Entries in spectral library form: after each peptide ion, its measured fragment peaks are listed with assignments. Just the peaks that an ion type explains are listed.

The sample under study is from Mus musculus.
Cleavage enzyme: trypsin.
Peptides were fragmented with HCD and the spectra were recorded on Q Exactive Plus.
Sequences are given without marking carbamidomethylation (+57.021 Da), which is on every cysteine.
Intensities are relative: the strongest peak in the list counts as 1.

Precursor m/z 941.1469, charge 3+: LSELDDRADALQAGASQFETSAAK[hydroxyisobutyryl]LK
101.071: 0.563 = imm Q
102.055: 0.155 = imm E
120.081: 0.320 = imm F
129.065: 0.158 = internal AG
129.102: 0.270 = y1-H2O
130.086: 0.180 = y1-NH3
147.113: 0.419 = y1
159.077: 0.159 = internal AS
173.128: 0.259 = a2
183.113: 0.163 = b2-H2O
198.087: 0.236 = internal SQ-H2O
200.104: 0.275 = internal QA
201.124: 0.213 = b2
216.098: 0.563 = internal SQ
242.150: 0.256 = internal LQ
260.197: 0.455 = y2
286.177: 0.171 = internal AK[hydroxyisobutyryl]
312.155: 0.257 = b3-H2O
330.168: 0.237 = b3
474.330: 0.524 = y3
508.240: 0.216 = b9++
543.758: 0.224 = b10++
545.368: 0.421 = y4
616.411: 0.409 = y5
664.329: 0.156 = b12++
703.441: 0.681 = y6
804.494: 0.653 = y7
933.534: 0.858 = y8
1015.474: 0.674 = b9
1080.589: 0.855 = y9
1086.510: 1.000 = b10
1199.594: 0.908 = b11
1295.691: 0.290 = y11
1296.692: 0.293 = y11 isotope
1327.655: 0.281 = b12
1328.655: 0.416 = b12 isotope
1526.761: 0.177 = b15
Probability: 90%

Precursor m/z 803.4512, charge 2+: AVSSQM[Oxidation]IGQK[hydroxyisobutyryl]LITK
101.071: 0.157 = imm Q
129.102: 0.318 = y1-H2O
130.086: 0.161 = y1-NH3
143.119: 0.775 = a2
147.113: 0.415 = y1
171.113: 0.423 = b2
240.134: 0.126 = b3-H2O
248.161: 0.601 = y2
258.145: 0.148 = b3
285.119: 0.119 = internal SSQ-H2O
303.131: 0.194 = internal SSQ
361.245: 0.294 = y3
363.136: 0.121 = internal SQM[Oxidation]
400.222: 0.359 = internal GQK[hydroxyisobutyryl]
474.330: 0.277 = y4
513.304: 0.125 = internal IGQK[hydroxyisobutyryl]
688.466: 0.339 = y5
873.546: 1.000 = y7
986.635: 0.471 = y8
Probability: 90%

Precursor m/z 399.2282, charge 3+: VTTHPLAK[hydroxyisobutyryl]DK
110.072: 1.000 = imm H
129.103: 0.127 = y1-H2O
130.087: 0.132 = y1-NH3
147.113: 0.092 = y1
173.129: 0.091 = a2
183.150: 0.144 = internal PL-CO
201.124: 0.029 = b2
211.120: 0.050 = internal TH-CO
211.145: 0.129 = internal PL
221.103: 0.029 = internal TH-H2O
235.119: 0.061 = internal HP
239.115: 0.173 = internal TH
244.130: 0.029 = y2-H2O
258.180: 0.030 = internal AK[hydroxyisobutyryl]-CO
262.140: 0.152 = y2
282.182: 0.167 = internal PLA
286.177: 0.068 = internal AK[hydroxyisobutyryl]
322.151: 0.139 = internal TTH-H2O
330.167: 0.049 = internal K[hydroxyisobutyryl]D
340.162: 0.097 = internal TTH
379.227: 0.057 = y6++
401.202: 0.060 = internal AK[hydroxyisobutyryl]D
438.751: 0.059 = y7-H2O++
447.758: 0.051 = y7++
458.263: 0.033 = y3-H2O
476.272: 0.228 = y3
496.315: 0.108 = internal PLAK[hydroxyisobutyryl]
529.299: 0.023 = y4-H2O
547.310: 0.274 = y4
611.340: 0.115 = internal PLAK[hydroxyisobutyryl]D
660.394: 0.132 = y5
739.441: 0.058 = y6-H2O
757.448: 0.618 = y6
876.494: 0.023 = y7-H2O
Probability: 90%

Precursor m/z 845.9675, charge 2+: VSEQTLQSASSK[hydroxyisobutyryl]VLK
101.071: 0.131 = imm Q
102.055: 0.134 = imm E
129.102: 0.121 = y1-H2O
130.086: 0.077 = y1-NH3
147.113: 0.193 = y1
159.113: 0.099 = a2
169.098: 0.181 = b2-H2O
187.109: 0.165 = b2
187.144: 0.196 = internal TL-CO
189.088: 0.083 = internal SE-CO
199.072: 0.117 = internal SE-H2O
212.104: 0.248 = internal QT-H2O
215.139: 0.089 = internal TL
217.082: 0.244 = internal SE
230.114: 0.167 = internal QT
240.098: 0.222 = internal EQ-H2O
242.150: 0.075 = internal LQ
258.109: 0.181 = internal EQ
260.197: 0.275 = y2
284.160: 0.081 = internal SK[hydroxyisobutyryl]-H2O
298.141: 0.266 = b3-H2O
302.172: 0.109 = internal SK[hydroxyisobutyryl]
316.151: 0.079 = b3
325.188: 0.070 = internal QTL-H2O
327.129: 0.093 = internal SEQ-H2O
341.146: 0.213 = internal EQT-H2O
343.197: 0.120 = internal QTL
345.142: 0.296 = internal SEQ
359.158: 0.076 = internal EQT
359.266: 0.177 = y3
371.194: 0.088 = internal SSK[hydroxyisobutyryl]-H2O
389.206: 0.104 = internal SSK[hydroxyisobutyryl]
401.241: 0.095 = y7-NH3++
444.212: 0.088 = b4
446.189: 0.134 = internal SEQT
488.274: 0.088 = internal SSK[hydroxyisobutyryl]V
527.244: 0.160 = b5-H2O
545.258: 0.126 = b5
573.399: 0.174 = y4
660.436: 0.203 = y5
747.464: 0.358 = y6
818.503: 0.368 = y7
905.533: 1.000 = y8
1015.580: 0.138 = y9-H2O
1016.567: 0.486 = y9-NH3
1033.591: 0.697 = y9
1146.678: 0.493 = y10
1247.726: 0.349 = y11
Probability: 90%